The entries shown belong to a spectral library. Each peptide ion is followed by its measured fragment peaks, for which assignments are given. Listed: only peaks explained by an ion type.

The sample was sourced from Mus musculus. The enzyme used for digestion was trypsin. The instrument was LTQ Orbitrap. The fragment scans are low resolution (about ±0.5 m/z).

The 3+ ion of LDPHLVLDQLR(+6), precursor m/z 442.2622
201.1 3 a2
229.1 10 b2
338.3 3 b6²⁺
537.4 4 y4
539.7 4 y9-H2O²⁺
548.9 100 y9²⁺
606.4 6 y10²⁺
650.3 5 y5
675.3 2 b6
749.4 1 y6
Match confidence: 99%

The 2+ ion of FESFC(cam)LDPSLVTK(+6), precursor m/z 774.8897
483.1 18 a4
519.9 14 y9²⁺
650.4 100 y6
765.4 97 y7
766.1 48 prec-H2O²⁺
878.6 60 y8
899.3 84 b7
1038.5 66 y9
1178.5 16 b10-H2O
1185.4 17 y10
1272.8 58 y11
1295.7 32 b11
Match confidence: 99%

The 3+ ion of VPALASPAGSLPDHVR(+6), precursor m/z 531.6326
315.3 21 y5²⁺
417.4 13 y3 or b10-H2O²⁺
452.5 7 b5
498.7 100 y15³⁺
511.4 16 a6
571.4 27 y11²⁺
606.8 25 y12²⁺
629.4 73 y5
630.4 13 y5 13C
663.5 25 y13²⁺
851.4 11 b10
Match confidence: 99%

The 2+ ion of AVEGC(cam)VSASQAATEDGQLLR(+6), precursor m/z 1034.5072
592.4 10 y5
599.4 6 b6-NH3
604.5 8 y11²⁺
707.6 9 y6
756.5 11 b8-H2O
861.6 7 b9
920.6 100 y8-NH3
937.6 14 y8
991.6 75 y9-NH3
1008.7 24 y9
1009.6 11 y9 13C
1079.7 14 y10
1294.7 12 y12
1452.9 23 y14
1661.7 10 b17
Match confidence: 99%